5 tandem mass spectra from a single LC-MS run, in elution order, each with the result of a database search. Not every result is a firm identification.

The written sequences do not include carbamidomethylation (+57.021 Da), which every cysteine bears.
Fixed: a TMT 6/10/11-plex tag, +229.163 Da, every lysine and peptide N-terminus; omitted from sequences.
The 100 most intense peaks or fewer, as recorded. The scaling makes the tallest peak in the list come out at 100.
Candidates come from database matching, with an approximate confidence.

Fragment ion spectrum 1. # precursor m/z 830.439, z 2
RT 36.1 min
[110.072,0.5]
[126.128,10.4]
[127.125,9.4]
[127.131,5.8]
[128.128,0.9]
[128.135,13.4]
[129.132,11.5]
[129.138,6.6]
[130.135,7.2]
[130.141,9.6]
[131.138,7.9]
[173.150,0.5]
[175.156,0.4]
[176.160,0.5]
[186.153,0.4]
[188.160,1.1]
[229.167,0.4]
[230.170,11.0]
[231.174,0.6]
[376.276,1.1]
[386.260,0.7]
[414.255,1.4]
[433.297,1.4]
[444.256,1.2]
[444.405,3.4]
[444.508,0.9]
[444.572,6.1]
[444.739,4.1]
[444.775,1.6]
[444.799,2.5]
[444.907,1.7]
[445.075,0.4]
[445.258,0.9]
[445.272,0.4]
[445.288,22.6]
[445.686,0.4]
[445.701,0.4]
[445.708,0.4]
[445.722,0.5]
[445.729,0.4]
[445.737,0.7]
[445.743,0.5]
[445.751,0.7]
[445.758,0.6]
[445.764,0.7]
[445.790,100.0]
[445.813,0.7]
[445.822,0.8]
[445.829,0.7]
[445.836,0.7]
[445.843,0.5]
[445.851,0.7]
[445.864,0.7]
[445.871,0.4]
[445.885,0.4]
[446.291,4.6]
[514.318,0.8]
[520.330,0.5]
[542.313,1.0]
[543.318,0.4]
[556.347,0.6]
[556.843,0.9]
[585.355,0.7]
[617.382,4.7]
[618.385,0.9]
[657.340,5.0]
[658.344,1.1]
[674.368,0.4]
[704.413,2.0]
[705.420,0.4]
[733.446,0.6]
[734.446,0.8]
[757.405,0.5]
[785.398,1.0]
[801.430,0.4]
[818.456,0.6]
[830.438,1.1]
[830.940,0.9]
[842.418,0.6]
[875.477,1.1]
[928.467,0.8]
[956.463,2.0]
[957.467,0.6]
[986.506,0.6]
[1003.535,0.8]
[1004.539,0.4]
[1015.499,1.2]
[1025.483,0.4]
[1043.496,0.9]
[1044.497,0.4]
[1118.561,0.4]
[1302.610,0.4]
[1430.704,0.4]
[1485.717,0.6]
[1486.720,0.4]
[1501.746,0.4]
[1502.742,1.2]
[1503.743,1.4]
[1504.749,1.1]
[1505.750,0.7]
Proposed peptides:
1. PSQDQGNSPSGK (prob. 90%)
Modifications: only the fixed ones; Matched intensity: 43%
Peak identities: 126.128 tag reporter; 127.125 tag reporter; 127.131 tag reporter; 128.128 tag reporter; 128.135 tag reporter; 129.132 tag reporter; 129.138 tag reporter; 130.135 tag reporter; 130.141 tag reporter; 131.138 tag reporter; 230.170 cleaved tag; 231.174 cleaved tag isotope; 376.276 y1; 386.260 a2; 414.255 b2; 433.297 y2; 514.318 a3; 520.330 y3; 542.313 b3; 543.318 b3 isotope; 617.382 y4; 618.385 y4 isotope; 657.340 b4; 658.344 b4 isotope; 704.413 y5; 705.420 y5 isotope; 757.405 a5; 785.398 b5; 801.430 y6-NH3; 818.456 y6; 830.438 prec++; 830.940 prec++ isotope; 842.418 b6; 875.477 y7; 928.467 a7; 956.463 b7; 957.467 b7 isotope; 986.506 y8-NH3; 1003.535 y8; 1004.539 y8 isotope; 1015.499 a8; 1025.483 b8-H2O; 1043.496 b8; 1044.497 b8 isotope; 1118.561 y9

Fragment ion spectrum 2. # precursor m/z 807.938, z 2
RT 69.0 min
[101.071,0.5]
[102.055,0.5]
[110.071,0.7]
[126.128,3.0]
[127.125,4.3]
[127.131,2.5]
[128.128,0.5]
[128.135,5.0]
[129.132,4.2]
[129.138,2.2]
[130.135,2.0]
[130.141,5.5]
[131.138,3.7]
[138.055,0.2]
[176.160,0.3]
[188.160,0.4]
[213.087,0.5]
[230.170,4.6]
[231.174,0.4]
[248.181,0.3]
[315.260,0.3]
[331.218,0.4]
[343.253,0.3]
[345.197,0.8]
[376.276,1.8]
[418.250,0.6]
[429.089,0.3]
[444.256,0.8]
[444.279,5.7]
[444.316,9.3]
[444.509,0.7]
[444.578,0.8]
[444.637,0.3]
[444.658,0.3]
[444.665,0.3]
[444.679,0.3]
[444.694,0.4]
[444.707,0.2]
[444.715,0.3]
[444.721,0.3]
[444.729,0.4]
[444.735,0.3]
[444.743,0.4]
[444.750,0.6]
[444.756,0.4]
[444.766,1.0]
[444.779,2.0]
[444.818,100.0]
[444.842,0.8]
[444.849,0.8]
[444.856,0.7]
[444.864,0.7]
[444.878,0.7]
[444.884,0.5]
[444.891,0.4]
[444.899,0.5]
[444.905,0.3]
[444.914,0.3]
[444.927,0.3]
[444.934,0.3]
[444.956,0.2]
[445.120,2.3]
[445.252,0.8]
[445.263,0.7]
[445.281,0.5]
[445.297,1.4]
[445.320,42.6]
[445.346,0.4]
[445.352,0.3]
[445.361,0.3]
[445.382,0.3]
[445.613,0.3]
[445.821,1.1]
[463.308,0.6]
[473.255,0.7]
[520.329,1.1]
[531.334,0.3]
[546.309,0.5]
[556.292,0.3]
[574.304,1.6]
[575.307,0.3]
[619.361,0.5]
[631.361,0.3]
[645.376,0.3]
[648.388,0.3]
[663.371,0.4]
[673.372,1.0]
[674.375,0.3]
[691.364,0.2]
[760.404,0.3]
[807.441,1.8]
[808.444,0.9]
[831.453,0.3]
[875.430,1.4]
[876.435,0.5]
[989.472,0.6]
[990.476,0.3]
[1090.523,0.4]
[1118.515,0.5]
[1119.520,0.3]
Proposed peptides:
1. TSLCPAHQDK (prob. 60%)
Peak identities: 101.071 immonium Q; 110.071 immonium H; 126.128 tag reporter; 127.125 tag reporter; 127.131 tag reporter; 128.128 tag reporter; 128.135 tag reporter; 129.132 tag reporter; 129.138 tag reporter; 130.135 tag reporter; 130.141 tag reporter; 131.138 tag reporter; 230.170 cleaved tag; 231.174 cleaved tag isotope; 331.218 b1; 376.276 y1; 418.250 b2; 531.334 b3; 619.361 y3; 663.371 a4; 691.364 b4

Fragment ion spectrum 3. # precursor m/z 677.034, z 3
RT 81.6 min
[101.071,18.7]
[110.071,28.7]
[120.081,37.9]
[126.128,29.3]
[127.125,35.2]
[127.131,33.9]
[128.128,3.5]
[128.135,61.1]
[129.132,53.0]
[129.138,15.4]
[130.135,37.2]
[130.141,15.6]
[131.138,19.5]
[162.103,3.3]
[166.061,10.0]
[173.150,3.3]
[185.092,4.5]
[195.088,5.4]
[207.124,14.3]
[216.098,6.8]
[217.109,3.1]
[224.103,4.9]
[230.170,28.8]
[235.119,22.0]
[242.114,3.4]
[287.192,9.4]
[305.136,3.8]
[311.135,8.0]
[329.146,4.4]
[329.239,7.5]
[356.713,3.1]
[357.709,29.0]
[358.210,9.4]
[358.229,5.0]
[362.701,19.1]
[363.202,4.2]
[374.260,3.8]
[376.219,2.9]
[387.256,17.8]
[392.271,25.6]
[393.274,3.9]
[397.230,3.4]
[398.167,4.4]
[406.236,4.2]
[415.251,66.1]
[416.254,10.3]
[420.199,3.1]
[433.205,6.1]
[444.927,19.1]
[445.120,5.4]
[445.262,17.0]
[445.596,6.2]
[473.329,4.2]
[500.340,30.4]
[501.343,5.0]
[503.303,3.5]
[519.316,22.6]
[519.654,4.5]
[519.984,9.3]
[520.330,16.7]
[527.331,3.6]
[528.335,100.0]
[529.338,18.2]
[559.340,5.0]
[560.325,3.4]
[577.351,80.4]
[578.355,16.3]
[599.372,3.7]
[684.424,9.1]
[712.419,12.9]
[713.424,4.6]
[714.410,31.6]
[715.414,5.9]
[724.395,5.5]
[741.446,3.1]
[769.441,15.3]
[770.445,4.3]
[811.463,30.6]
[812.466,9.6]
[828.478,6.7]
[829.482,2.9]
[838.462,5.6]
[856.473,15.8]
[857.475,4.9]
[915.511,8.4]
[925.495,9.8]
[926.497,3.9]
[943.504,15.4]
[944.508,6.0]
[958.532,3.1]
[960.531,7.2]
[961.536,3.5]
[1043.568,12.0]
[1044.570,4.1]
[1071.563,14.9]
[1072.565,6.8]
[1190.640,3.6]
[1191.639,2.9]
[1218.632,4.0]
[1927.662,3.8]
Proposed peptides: none found

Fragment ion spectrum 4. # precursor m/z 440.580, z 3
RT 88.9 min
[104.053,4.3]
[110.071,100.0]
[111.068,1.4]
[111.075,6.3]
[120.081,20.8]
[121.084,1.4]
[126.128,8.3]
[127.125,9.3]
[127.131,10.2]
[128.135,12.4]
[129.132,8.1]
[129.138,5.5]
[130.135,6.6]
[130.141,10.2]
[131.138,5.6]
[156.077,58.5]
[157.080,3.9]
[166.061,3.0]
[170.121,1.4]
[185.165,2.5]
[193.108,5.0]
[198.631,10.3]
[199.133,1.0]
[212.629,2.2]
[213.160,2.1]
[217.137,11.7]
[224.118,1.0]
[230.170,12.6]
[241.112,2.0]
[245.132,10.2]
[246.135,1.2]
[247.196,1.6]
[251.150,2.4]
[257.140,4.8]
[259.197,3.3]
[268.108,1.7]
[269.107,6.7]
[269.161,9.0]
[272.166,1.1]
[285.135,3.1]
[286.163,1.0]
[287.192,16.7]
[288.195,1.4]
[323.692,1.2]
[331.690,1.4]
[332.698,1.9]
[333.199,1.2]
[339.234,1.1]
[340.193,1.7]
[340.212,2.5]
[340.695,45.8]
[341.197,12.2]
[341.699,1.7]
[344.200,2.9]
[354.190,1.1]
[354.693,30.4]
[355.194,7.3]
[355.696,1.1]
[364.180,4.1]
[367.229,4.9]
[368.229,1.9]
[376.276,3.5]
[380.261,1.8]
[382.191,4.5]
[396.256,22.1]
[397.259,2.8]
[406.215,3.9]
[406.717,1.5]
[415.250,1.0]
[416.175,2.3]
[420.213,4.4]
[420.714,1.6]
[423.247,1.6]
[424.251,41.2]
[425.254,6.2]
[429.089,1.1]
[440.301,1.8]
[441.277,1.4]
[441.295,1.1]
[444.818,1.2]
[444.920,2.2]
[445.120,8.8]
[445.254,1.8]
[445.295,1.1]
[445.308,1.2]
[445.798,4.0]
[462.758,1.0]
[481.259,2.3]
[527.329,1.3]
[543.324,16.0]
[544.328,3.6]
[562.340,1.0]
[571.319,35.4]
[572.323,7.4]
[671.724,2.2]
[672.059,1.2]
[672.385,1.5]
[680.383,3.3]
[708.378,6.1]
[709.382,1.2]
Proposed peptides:
1. GHFHMIVIH (prob. 99%)
Modifications: only the fixed ones; Matched intensity: 78%; Source protein: Semenogelin-2 (SEMG2, Q02383); Location: 121-129; Species: Homo sapiens
Peak identities: 104.053 immonium M; 110.071 immonium H; 111.075 immonium H isotope; 120.081 immonium F; 121.084 immonium F isotope; 126.128 tag reporter; 127.125 tag reporter; 127.131 tag reporter; 128.135 tag reporter; 129.132 tag reporter; 129.138 tag reporter; 130.135 tag reporter; 130.141 tag reporter; 131.138 tag reporter; 156.077 y1; 157.080 y1 isotope; 185.165 internal IV-CO; 212.629 b2++; 213.160 internal IV; 217.137 internal MI-CO; 230.170 cleaved tag; 241.112 internal HM-CO; 245.132 internal MI; 246.135 internal MI isotope; 251.150 y2-H2O; 257.140 internal HF-CO; 259.197 a1; 269.107 internal HM; 269.161 y2; 285.135 internal HF; 286.163 b3++; 287.192 b1; 288.195 b1 isotope; 344.200 internal MIV; 354.693 b4++; 355.194 b4++ isotope; 355.696 b4++ 2nd isotope; 382.191 internal HMI; 396.256 a2; 397.259 a2 isotope; 416.175 internal FHM; 420.213 b5++; 420.714 b5++ isotope; 424.251 b2; 425.254 b2 isotope; 481.259 internal HMIV; 543.324 a3; 544.328 a3 isotope; 571.319 b3; 572.323 b3 isotope; 680.383 a4; 708.378 b4; 709.382 b4 isotope

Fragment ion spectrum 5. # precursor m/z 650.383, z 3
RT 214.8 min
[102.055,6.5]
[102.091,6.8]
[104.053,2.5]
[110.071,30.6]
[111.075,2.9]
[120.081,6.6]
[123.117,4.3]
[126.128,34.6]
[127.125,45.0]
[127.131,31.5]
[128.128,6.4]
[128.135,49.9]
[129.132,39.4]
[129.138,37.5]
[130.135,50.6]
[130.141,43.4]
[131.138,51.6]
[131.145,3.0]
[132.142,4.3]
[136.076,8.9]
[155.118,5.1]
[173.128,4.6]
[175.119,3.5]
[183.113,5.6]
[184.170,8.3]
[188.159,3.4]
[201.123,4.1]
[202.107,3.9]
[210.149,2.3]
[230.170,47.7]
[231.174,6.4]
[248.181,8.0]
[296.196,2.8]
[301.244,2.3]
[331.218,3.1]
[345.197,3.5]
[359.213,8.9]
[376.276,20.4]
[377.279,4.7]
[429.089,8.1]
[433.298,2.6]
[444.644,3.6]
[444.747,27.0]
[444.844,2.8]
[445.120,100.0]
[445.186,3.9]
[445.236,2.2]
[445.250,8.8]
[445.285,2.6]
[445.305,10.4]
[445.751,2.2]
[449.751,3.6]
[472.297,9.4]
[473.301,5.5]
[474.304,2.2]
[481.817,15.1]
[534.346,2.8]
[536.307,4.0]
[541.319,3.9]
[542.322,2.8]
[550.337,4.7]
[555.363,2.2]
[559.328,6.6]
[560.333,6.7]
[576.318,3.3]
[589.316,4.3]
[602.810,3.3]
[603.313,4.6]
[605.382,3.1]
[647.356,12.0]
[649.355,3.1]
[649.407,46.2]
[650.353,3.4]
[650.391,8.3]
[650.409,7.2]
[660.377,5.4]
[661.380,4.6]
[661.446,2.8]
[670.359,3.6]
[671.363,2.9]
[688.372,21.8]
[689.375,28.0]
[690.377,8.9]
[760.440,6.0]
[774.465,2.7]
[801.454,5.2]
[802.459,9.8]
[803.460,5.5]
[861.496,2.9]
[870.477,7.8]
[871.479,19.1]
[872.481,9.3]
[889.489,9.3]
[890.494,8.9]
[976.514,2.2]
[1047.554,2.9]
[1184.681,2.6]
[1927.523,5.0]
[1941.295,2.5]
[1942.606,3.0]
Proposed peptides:
1. STTGALESAIAIATGK (prob. 90%)
Modifications: only the fixed ones; Matched intensity: 50%; Source protein: Pro-cathepsin H (CTSH, P09668); Location: 145-160; Species: Homo sapiens
Peak identities: 102.055 immonium E; 126.128 tag reporter; 127.125 tag reporter; 127.131 tag reporter; 128.128 tag reporter; 128.135 tag reporter; 129.132 tag reporter; 129.138 tag reporter; 130.135 tag reporter; 130.141 tag reporter; 131.138 tag reporter; 131.145 tag reporter; 132.142 tag reporter isotope; 230.170 cleaved tag; 231.174 cleaved tag isotope; 376.276 y1; 377.279 y1 isotope; 433.298 y2; 534.346 y3; 576.318 b4; 605.382 y4; 647.356 b5; 760.440 b6; 871.479 b7-H2O; 872.481 b7-H2O isotope; 889.489 b7; 890.494 b7 isotope; 976.514 b8; 1047.554 b9

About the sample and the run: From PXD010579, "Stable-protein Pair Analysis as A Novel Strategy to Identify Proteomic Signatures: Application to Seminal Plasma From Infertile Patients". This one is from Homo sapiens. Sample details: material: seminal plasma. Proteolysis was carried out with trypsin. Measured on LTQ Orbitrap Velos (HCD).